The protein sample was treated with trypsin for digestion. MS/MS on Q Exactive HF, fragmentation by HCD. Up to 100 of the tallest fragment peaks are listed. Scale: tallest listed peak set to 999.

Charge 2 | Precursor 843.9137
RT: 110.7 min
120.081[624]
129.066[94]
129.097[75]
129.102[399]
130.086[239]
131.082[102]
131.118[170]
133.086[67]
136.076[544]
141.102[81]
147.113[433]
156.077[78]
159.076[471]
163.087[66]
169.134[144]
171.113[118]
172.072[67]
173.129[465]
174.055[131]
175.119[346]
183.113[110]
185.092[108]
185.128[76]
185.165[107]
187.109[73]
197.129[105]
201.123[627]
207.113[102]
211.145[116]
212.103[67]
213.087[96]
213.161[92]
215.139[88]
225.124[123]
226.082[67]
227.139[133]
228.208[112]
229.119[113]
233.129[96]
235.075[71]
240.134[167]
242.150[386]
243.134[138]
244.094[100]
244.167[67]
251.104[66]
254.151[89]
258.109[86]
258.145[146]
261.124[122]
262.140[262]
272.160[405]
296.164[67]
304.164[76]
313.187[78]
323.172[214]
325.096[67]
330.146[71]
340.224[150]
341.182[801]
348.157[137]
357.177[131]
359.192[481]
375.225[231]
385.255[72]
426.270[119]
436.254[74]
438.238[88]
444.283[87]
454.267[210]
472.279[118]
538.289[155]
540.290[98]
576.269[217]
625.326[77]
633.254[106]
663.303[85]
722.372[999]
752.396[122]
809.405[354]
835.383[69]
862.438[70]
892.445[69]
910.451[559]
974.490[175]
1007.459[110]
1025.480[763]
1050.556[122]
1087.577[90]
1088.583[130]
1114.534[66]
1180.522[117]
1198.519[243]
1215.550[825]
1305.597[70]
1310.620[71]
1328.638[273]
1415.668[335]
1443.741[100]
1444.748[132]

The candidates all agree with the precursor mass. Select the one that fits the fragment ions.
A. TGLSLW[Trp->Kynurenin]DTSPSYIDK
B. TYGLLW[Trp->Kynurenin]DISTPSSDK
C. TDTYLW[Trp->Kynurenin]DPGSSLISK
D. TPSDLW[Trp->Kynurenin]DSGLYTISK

Answer: A (TGLSLW[Trp->Kynurenin]DTSPSYIDK). In terms of matched b and y ions, the counts are 15 for A, 2 for B, 1 for C and 1 for D.

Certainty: highly likely
Explained peaks: 147.113 -> y1 +K, 262.140 -> y2 +D, 375.225 -> y3 +I, 538.289 -> y4 +Y, 722.372 -> y6 +PS, 809.405 -> y7 +S, 910.451 -> y8 +T, 1025.480 -> y9 +D, 1215.550 -> y10 +W[Trp->Kynurenin], 1328.638 -> y11 +L, 1415.668 -> y12 +S, 159.076 -> b2 +TG, 272.160 -> b3 +L, 359.192 -> b4 +S, 472.279 -> b5 +L, 129.102 -> y1-H2O, 130.086 -> y1-NH3, 892.445 -> y8-H2O, 1007.459 -> y9-H2O, 1198.519 -> y10-NH3, 1310.620 -> y11-H2O, 254.151 -> b3-H2O, 341.182 -> b4-H2O, 454.267 -> b5-H2O, 131.082 -> a2, 244.167 -> a3, 444.283 -> a5, 171.113 -> int GL, 173.129 -> int LS-CO, 183.113 -> int LS-H2O, 185.092 -> int SP, 201.123 -> int LS, 229.119 -> int ID, 240.134 -> int GLS-H2O, 251.104 -> int SY, 258.145 -> int GLS, 304.164 -> int LW[Trp->Kynurenin], 330.146 -> int PSY-H2O, 348.157 -> int PSY, 576.269 -> int PSYID, 136.076 -> Y immonium